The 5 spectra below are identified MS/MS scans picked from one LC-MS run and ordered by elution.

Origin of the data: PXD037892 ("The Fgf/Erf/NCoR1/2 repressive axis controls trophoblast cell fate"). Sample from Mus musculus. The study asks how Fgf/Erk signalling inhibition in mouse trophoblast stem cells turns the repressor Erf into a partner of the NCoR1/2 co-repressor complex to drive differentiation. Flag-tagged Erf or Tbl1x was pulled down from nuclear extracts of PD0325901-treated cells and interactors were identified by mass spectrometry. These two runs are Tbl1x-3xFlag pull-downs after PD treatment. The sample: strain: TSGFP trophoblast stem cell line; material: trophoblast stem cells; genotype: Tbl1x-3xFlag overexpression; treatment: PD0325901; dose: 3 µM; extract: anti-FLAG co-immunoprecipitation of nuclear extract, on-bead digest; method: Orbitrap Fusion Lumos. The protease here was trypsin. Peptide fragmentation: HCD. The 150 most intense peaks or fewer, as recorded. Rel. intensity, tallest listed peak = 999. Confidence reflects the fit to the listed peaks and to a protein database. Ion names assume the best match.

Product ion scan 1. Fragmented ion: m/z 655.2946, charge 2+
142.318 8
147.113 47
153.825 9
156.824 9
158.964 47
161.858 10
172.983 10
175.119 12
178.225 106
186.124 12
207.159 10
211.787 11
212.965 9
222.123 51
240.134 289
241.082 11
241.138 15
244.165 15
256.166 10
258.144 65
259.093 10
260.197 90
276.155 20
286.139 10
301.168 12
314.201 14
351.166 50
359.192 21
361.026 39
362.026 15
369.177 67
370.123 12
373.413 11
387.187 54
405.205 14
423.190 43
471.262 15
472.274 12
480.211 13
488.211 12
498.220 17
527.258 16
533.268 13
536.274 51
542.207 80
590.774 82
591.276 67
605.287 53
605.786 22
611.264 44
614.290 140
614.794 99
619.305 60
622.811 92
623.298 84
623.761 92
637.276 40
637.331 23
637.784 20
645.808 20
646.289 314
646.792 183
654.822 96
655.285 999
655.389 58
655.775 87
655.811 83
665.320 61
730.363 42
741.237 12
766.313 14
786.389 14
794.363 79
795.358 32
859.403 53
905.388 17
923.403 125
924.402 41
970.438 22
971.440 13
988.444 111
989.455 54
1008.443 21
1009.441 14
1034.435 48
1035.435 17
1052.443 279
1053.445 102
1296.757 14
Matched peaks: 147.113 y1 +K, 276.155 y2 +E, 423.190 y3 +M[Oxidation], 536.274 y4 +L, 665.320 y5 +E, 794.363 y6 +E, 923.403 y7 +E, 1052.443 y8 +E, 590.774 y9^2 +K, 258.144 b2 +EK, 387.187 b3 +E, 1034.435 b8, 472.274 y4-CH4SO, 730.363 y6-CH4SO, 859.403 y7-CH4SO, 905.388 y7-H2O, 988.444 y8-CH4SO, 240.134 b2-H2O, 369.177 b3-H2O, 498.220 b4-H2O, 970.438 b8-CH4SO, 359.192 a3, 623.298 parent-CH4SO^2, 646.289 parent-H2O^2, 241.082 int. EE-H2O, 259.093 int. EE, 241.138 b2-H2O isotope, 591.276 y9^2 isotope, 646.792 parent-H2O^2 isotope, 924.402 y7 isotope, 971.440 b8-CH4SO isotope, 989.455 y8-CH4SO isotope, 1035.435 b8 isotope, 1053.445 y8 isotope
Candidates:
  EKEEEELM[Oxidation]EK, 99%

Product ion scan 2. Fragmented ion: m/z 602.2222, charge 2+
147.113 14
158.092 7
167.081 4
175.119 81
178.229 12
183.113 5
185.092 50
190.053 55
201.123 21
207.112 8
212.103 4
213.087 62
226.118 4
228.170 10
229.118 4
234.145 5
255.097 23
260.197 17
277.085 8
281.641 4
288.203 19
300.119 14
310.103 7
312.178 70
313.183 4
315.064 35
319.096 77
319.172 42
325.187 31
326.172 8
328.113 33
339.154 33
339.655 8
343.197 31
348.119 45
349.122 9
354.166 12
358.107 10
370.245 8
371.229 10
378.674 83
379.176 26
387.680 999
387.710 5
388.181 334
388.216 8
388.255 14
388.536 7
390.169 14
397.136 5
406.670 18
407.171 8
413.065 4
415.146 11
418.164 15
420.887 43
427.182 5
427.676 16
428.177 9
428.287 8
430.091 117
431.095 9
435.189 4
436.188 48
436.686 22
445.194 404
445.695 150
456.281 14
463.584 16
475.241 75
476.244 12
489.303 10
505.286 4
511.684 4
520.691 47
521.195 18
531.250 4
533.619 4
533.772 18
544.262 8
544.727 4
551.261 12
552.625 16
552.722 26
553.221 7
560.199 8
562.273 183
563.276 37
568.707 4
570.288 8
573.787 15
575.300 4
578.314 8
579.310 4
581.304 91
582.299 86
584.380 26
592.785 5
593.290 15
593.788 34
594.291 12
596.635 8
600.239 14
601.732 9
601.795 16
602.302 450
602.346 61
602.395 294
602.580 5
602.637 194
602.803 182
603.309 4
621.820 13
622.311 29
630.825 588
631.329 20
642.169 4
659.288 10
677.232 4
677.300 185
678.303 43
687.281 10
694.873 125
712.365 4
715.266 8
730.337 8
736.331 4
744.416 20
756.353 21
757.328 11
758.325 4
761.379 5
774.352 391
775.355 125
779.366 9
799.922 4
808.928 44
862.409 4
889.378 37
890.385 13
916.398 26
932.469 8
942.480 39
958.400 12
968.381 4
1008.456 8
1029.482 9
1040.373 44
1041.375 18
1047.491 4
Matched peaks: 175.119 y1 +R, 312.178 y2 +H, 475.241 y3 +Y, 562.273 y4 +S, 281.641 y4^2, 677.300 y5 +D, 339.154 y5^2, 774.352 y6 +P, 387.680 y6^2, 889.378 y7 +D, 445.194 y7^2, 1040.373 y8 +C[Trioxidation], 520.691 y8^2, 315.064 b2 +YC[Trioxidation], 430.091 b3 +D, 642.169 b5 +PD, 158.092 y1-NH3, 544.262 y4-H2O, 659.288 y5-H2O, 757.328 y6-NH3, 378.674 y6-H2O^2, 436.188 y7-H2O^2, 511.684 y8-H2O^2, 185.092 int. DP-CO, 213.087 int. DP, 300.119 int. PDS, 328.113 int. DPD, 415.146 int. DPDS, 600.239 int. PDSYH, 313.183 y2 isotope, 339.655 y5^2 isotope, 379.176 y6-H2O^2 isotope, 388.181 y6^2 isotope, 431.095 b3 isotope, 436.686 y7-H2O^2 isotope, 445.695 y7^2 isotope, 476.244 y3 isotope, 521.195 y8^2 isotope, 563.276 y4 isotope, 678.303 y5 isotope, 758.325 y6-NH3 isotope, 775.355 y6 isotope, 890.385 y7 isotope, 1041.375 y8 isotope
Candidates:
  YC[Trioxidation]DPDSYHR, 90%

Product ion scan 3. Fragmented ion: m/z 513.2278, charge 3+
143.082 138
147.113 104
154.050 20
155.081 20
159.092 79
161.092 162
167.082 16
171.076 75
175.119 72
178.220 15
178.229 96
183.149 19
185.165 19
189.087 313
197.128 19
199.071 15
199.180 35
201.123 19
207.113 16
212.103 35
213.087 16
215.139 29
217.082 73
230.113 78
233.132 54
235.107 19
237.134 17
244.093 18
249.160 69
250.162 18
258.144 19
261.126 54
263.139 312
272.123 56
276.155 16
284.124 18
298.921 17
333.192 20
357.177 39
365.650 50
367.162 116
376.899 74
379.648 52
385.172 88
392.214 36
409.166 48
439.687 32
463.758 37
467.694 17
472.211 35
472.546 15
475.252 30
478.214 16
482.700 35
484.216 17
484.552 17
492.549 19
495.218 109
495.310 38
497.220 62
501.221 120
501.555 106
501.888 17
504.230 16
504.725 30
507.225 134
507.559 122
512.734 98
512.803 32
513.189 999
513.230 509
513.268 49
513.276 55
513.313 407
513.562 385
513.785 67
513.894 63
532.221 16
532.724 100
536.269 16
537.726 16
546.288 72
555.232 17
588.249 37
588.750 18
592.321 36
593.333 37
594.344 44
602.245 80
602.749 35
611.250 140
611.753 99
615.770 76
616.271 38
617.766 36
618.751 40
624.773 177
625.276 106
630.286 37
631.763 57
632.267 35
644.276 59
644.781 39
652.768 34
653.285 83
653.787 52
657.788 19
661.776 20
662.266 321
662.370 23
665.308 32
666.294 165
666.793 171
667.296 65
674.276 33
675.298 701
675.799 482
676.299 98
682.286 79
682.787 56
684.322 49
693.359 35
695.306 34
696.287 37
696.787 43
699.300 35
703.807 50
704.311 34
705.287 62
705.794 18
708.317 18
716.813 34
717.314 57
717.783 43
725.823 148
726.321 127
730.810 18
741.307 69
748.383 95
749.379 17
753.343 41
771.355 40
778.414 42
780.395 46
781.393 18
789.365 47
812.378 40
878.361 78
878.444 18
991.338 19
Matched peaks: 147.113 y1 +K, 276.155 y2 +E, 475.252 y4 +AQ, 546.288 y5 +A, 693.359 y6 +F, 780.395 y7 +S, 624.773 y11^2, 675.298 y12^2 +T, 725.823 y13^2 +T, 484.216 y13^3, 189.087 b2 +ST, 478.214 b5 +TST, 258.144 y2-H2O, 615.770 y11-H2O^2, 666.294 y12-H2O^2, 716.813 y13-H2O^2, 717.314 y13-NH3^2, 171.076 b2-H2O, 272.123 b3-H2O, 161.092 a2, 507.225 parent-H2O^3, 513.230 parent^3, 484.552 y13^3 isotope, 507.559 parent-H2O^3 isotope, 616.271 y11-H2O^2 isotope, 625.276 y11^2 isotope, 666.793 y12-H2O^2 isotope, 667.296 y12-H2O^2 2nd isotope, 675.799 y12^2 isotope, 676.299 y12^2 2nd isotope, 726.321 y13^2 isotope, 781.393 y7 isotope
Candidates:
  STTSTIESFAAQEK with a calcium ion in place of two protons (+37.947 Da); the site is not settled, 90%

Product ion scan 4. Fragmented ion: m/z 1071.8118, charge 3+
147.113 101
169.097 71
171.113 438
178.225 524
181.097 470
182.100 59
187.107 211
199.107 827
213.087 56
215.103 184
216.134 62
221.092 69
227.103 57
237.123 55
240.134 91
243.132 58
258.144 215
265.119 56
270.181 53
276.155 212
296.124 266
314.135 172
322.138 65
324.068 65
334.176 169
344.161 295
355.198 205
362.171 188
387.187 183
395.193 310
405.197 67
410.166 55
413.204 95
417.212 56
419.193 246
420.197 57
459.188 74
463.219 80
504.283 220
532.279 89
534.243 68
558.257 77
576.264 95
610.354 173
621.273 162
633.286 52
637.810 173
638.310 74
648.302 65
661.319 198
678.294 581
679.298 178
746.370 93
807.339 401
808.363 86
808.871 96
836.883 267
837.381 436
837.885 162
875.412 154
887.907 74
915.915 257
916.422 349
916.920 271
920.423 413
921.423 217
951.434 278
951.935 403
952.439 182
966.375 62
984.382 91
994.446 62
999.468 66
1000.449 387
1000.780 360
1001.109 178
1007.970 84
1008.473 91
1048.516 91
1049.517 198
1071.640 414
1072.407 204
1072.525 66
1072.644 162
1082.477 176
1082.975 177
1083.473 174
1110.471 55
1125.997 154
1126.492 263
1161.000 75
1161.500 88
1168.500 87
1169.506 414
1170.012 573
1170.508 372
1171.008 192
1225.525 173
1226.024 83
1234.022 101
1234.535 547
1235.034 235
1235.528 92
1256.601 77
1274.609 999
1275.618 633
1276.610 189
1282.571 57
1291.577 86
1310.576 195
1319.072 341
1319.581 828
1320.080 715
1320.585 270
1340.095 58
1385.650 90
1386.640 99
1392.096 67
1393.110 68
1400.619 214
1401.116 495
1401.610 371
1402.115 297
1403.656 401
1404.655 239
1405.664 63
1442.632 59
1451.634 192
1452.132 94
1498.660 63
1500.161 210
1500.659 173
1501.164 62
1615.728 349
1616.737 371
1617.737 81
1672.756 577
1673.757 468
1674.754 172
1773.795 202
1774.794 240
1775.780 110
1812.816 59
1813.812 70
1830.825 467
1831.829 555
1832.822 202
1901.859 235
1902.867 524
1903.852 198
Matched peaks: 147.113 y1 +K, 276.155 y2 +E, 405.197 y3 +E, 534.243 y4 +E, 621.273 y5 +S, 678.294 y6 +G, 807.339 y7 +E, 920.423 y8 +L, 1048.516 y9 +K, 1274.609 y11 +PE, 637.810 y11^2, 1403.656 y12 +E, 1615.728 y14 +PD, 808.363 y14^2, 1672.756 y15 +G, 836.883 y15^2, 1773.795 y16 +T, 1830.825 y17 +G, 915.915 y17^2, 1901.859 y18 +A, 951.434 y18^2, 1007.970 y19^2 +I, 1082.477 y20^2 +C[Methylthio], 1125.997 y21^2 +S, 1169.506 y22^2 +S, 1234.022 y23^2 +E, 1319.072 y25^2 +GL, 1400.619 y26^2 +Y, 215.103 b2 +VD, 413.204 b4 +PT, 576.264 b5 +Y, 633.286 b6 +G, 746.370 b7 +L, 875.412 b8 +E, 1340.095 b26^2, 258.144 y2-H2O, 387.187 y3-H2O, 1256.601 y11-H2O, 1385.650 y12-H2O, 1386.640 y12-NH3, 1812.816 y17-H2O, 999.468 y19-NH3^2, 1161.000 y22-NH3^2, 1225.525 y23-NH3^2, 1310.576 y25-NH3^2, 1392.096 y26-NH3^2, 1442.632 y27-NH3^2, 395.193 b4-H2O, 558.257 b5-H2O, 187.107 a2, 171.113 int. GL, 181.097 int. PT-H2O, 199.107 int. PT, 213.087 int. DP, 221.092 int. YG, 227.103 int. EP, 237.123 int. TY-CO, 243.132 int. LE, 265.119 int. TY, 296.124 int. DPT-H2O, 314.135 int. DPT, 322.138 int. TYG, 324.068 int. SSC[Methylthio], 334.176 int. YGL, 344.161 int. PTY-H2O, 355.198 int. PEK, 362.171 int. PTY, 419.193 int. PTYG, 463.219 int. YGLE, 532.279 int. PTYGL, 661.319 int. PTYGLE, 182.100 int. PT-H2O isotope, 420.197 int. PTYG isotope, 638.310 y11^2 isotope, 679.298 y6 isotope, 808.871 y14^2 isotope, 837.381 y15^2 isotope, 837.885 y15^2 2nd isotope, 916.422 y17^2 isotope, 916.920 y17^2 2nd isotope, 921.423 y8 isotope, 951.935 y18^2 isotope, 952.439 y18^2 2nd isotope, 1008.473 y19^2 isotope, 1049.517 y9 isotope, 1082.975 y20^2 isotope, 1083.473 y20^2 2nd isotope, 1126.492 y21^2 isotope, 1161.500 y22-NH3^2 isotope, 1170.012 y22^2 isotope, 1170.508 y22^2 2nd isotope, 1171.008 y22^2 3rd isotope, 1226.024 y23-NH3^2 isotope, 1275.618 y11 isotope, 1319.581 y25^2 isotope, 1320.080 y25^2 2nd isotope, 1320.585 y25^2 3rd isotope, 1401.116 y26^2 isotope, 1401.610 y26^2 2nd isotope, 1402.115 y26^2 3rd isotope, 1404.655 y12 isotope, 1405.664 y12 2nd isotope, 1616.737 y14 isotope, 1617.737 y14 2nd isotope, 1673.757 y15 isotope, 1674.754 y15 2nd isotope, 1774.794 y16 isotope, 1813.812 y17-H2O isotope, 1831.829 y17 isotope, 1832.822 y17 2nd isotope, 1902.867 y18 isotope
Candidates:
  VDPTYGLESSC[Methylthio]IAGTGPDEPEKLEGSEEEK via the M+1 peak, 99%

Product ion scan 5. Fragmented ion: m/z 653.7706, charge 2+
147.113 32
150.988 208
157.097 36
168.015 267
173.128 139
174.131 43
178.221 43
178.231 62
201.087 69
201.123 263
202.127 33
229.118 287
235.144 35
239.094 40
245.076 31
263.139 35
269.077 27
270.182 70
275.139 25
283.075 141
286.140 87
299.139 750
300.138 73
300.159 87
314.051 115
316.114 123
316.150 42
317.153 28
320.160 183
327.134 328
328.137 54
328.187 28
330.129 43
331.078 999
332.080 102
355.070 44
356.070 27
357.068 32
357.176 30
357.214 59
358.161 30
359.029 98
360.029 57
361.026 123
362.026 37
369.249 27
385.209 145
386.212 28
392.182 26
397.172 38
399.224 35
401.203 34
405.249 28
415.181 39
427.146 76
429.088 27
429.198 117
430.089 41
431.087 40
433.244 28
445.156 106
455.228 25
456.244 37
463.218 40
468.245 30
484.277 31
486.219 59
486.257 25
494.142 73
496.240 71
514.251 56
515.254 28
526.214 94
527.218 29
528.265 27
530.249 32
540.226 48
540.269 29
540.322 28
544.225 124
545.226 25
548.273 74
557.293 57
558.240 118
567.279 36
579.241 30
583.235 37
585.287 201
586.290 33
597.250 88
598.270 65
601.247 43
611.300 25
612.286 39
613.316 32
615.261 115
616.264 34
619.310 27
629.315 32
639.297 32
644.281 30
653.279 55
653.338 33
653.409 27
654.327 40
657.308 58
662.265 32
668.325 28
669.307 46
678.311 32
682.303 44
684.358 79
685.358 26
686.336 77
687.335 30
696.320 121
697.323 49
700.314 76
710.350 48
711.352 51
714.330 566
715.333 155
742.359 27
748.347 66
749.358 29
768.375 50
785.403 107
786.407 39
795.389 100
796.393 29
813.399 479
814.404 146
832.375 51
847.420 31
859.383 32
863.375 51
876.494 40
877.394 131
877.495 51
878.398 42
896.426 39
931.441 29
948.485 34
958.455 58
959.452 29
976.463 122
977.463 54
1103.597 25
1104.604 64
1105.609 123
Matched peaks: 168.015 y1 +C[Methylthio], 331.078 y2 +Y, 494.142 y3 +Y, 229.118 b2 +VE, 300.159 b3 +A, 429.198 b4 +E, 544.225 b5 +D, 657.308 b6 +L, 714.330 b7 +G, 813.399 b8 +V, 976.463 b9 +Y, 526.214 b5-H2O, 639.297 b6-H2O, 696.320 b7-H2O, 795.389 b8-H2O, 958.455 b9-H2O, 201.123 a2, 401.203 a4, 629.315 a6, 686.336 a7, 785.403 a8, 270.182 int. LGV, 286.140 int. DLG, 316.114 int. AED, 320.160 int. GVY, 330.129 int. EAE, 358.161 int. EDL, 385.209 int. DLGV, 415.181 int. EDLG, 433.244 int. LGVY, 445.156 int. EAED, 202.127 a2 isotope, 332.080 y2 isotope, 386.212 int. DLGV isotope, 527.218 b5-H2O isotope, 545.226 b5 isotope, 687.335 a7 isotope, 697.323 b7-H2O isotope, 715.333 b7 isotope, 786.407 a8 isotope, 796.393 b8-H2O isotope, 814.404 b8 isotope, 959.452 b9-H2O isotope, 977.463 b9 isotope
Candidates:
  VEAEDLGVYYC[Methylthio], 99%